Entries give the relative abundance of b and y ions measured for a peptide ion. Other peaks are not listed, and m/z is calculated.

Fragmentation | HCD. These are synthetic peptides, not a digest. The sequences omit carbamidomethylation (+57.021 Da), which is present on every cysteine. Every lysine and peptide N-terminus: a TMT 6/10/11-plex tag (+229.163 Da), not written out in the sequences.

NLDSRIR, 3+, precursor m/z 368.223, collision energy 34
266.172 [100] <y4^2>
572.324 [25] <b3>
175.119 [11] <y1>
344.213 [11] <b1>
288.203 [7] <y2>
457.297 [5] <b2>
408.232 [3] <b5^2>

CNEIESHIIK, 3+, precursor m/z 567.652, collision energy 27
489.360 [100] <y2>
550.256 [99] <b7^2>
606.798 [62] <b8^2>
602.444 [46] <y3>
376.276 [27] <y1>
413.771 [27] <y5^2>
370.255 [21] <y4^2>
962.445 [20] <b6>
875.413 [16] <b5>
633.286 [11] <b3>
663.340 [10] <b9^2>
534.834 [9] <y7^2>
746.370 [6] <b4>
478.292 [4] <y6^2>
739.503 [3] <y4>
826.535 [3] <y5>
955.577 [1] <y6>

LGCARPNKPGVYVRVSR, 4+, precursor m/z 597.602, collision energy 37
738.430 [100] <b16^3>
175.119 [75] <y1>
394.226 [46] <b5^2>
800.978 [38] <y12^2>
586.355 [25] <y13^3>
591.340 [25] <b12^3>
534.321 [21] <y12^3>
560.306 [21] <b3>
676.396 [21] <b14^3>
682.384 [21] <y16^3>
343.254 [17] <b1>
536.985 [17] <b11^3>
624.362 [17] <b13^3>
631.344 [17] <b4>
361.219 [12] <y3>
400.276 [12] <b2>
516.801 [12] <y9^2>
308.698 [8] <y5^2>
452.604 [8] <b8^3>
678.403 [8] <b8^2>
755.440 [8] <b10^2>
262.151 [4] <y2>
503.962 [4] <b10^3>
709.419 [4] <b15^3>

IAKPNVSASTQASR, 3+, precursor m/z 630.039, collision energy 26
386.278 [100] <b3^2>
773.431 [49] <y13^2>
541.360 [45] <b6^2>
1117.560 [42] <y11>
807.396 [33] <y8>
857.499 [30] <b13^2>
620.395 [28] <b8^2>
813.983 [27] <b12^2>
175.119 [24] <y1>
343.254 [21] <b1>
778.464 [21] <b11^2>
491.826 [20] <b5^2>
584.876 [19] <b7^2>
714.435 [12] <b10^2>
737.912 [12] <y12^2>
414.291 [10] <b2>
906.464 [10] <y9>
559.283 [9] <y11^2>
663.911 [9] <b9^2>

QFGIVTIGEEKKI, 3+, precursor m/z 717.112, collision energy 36
358.229 [100] <b1>
896.553 [70] <y12^2>
675.403 [53] <b4>
823.019 [47] <y11^2>
488.334 [44] <y4^2>
423.812 [41] <y3^2>
774.471 [40] <b5>
688.432 [39] <y8^2>
562.319 [38] <b3>
581.366 [37] <y6^2>
737.966 [37] <y9^2>
1161.724 [37] <y6>
505.297 [30] <b2>
988.603 [30] <b7>
875.519 [29] <b6>
637.908 [26] <y7^2>
489.360 [25] <y2>
830.987 [17] <b11^2>
846.618 [13] <y3>
552.855 [10] <y5^2>
794.508 [10] <y10^2>
975.660 [8] <y4>
1174.667 [8] <b9>

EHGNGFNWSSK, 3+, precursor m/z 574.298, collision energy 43
362.682 [100] <b5^2>
550.340 [95] <y3>
463.308 [79] <y2>
334.172 [58] <b4^2>
359.213 [55] <b1>
248.639 [48] <b2^2>
376.276 [44] <y1>
496.272 [38] <b2>
277.150 [25] <b3^2>
724.358 [23] <b5>
553.293 [20] <b3>
667.336 [17] <b4>
736.419 [14] <y4>
985.469 [8] <b7>
850.462 [6] <y5>
436.217 [5] <b6^2>
493.238 [5] <b7^2>
871.426 [5] <b6>

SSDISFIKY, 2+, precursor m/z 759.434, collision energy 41
519.261 [100] <b3>
719.377 [49] <b5>
866.446 [33] <b6>
539.339 [30] <y2>
632.345 [24] <b4>
979.530 [15] <b7>
886.524 [14] <y5>
652.423 [13] <y3>
317.202 [12] <b1>
999.608 [8] <y6>
404.234 [7] <b2>
799.492 [7] <y4>
668.897 [4] <b8^2>
1201.667 [3] <y8>
1114.635 [2] <y7>

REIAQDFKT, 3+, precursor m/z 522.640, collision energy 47
471.764 [100] <b6^2>
942.521 [82] <b6>
477.323 [56] <y2>
624.392 [46] <y3>
258.161 [45] <b2^2>
386.271 [35] <b1>
193.639 [30] <b1^2>
414.250 [29] <b5^2>
699.435 [28] <b4>
515.314 [26] <b2>
739.419 [21] <y4>
314.703 [15] <b3^2>
628.398 [15] <b3>
827.494 [15] <b5>
1089.589 [14] <b7>
545.298 [8] <b7^2>
120.066 [7] <y1>
350.221 [7] <b4^2>
867.477 [7] <y5>
938.514 [5] <y6>

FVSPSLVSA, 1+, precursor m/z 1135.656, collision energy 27
563.339 [100] <b3>
959.576 [92] <b7>
476.307 [60] <b2>
860.508 [58] <b6>
377.239 [27] <b1>
1046.608 [25] <b8>
747.424 [18] <b5>
573.324 [17] <y6>
660.356 [8] <y7>
759.425 [3] <y8>